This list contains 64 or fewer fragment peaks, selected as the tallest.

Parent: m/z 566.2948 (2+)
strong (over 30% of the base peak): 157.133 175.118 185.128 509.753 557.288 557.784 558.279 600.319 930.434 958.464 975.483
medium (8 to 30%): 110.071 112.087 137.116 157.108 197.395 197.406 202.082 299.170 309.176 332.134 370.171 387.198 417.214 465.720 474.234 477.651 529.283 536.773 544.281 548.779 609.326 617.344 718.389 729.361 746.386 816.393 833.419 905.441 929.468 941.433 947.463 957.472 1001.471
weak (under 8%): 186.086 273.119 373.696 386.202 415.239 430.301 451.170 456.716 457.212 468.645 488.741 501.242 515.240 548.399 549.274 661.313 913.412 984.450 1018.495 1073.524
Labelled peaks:
175.12	y1
557.78	precursor-NH3++
157.13	a2
930.43	y8-NH3
509.75	y9++
185.13	b2
557.29	precursor-H2O++
600.32	y5-NH3
474.23	y8++
1001.47	y9-NH3
746.39	y6
816.39	y7-NH3
957.47	b9
309.18	y5++
729.36	y6-NH3
112.09	imm. R-NH3
529.28	y4-NH3
417.21	y7++
617.34	y5
465.72	y8-NH3++
299.17	b3
157.11	y1-H2O
947.46	y8
202.08	NS internal
833.42	y7
515.24	b5
373.70	y6++
186.09	AN internal
501.24	y9-NH3++
273.12	ANS internal
1018.50	y9
415.24	y3-NH3
386.20	b4
Likeliest peptide: LANSEANTRR (confidence 99%)
Chemical formula: C44H78N18O17
Monoisotopic mass: 1130.5792 Da
Precursor error: -3.7 ppm
Matched intensity: 66%
Bond coverage: 6 of 9
Protein's organism: Homo sapiens
Order not fixed by the main ion series: A6-R9
Apparently also in the isolation window: RALMHHPDR [z=2] - y3 387.20, b5 609.33, y5 661.31, y7 905.44, b8 958.46

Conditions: Species sampled: Homo sapiens. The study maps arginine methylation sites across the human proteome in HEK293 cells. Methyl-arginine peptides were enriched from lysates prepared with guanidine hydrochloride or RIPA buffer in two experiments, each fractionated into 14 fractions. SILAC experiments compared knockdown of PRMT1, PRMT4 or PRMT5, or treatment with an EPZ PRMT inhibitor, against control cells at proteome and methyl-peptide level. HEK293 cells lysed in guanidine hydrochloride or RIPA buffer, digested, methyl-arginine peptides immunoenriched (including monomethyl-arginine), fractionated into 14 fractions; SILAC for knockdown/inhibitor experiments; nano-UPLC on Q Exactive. Sample conditions: strain: HEK293; material: cells; extract: total proteome; method: SILAC labelling; fraction: 14. Proteins were cut into peptides with trypsin. Fragmentation = HCD.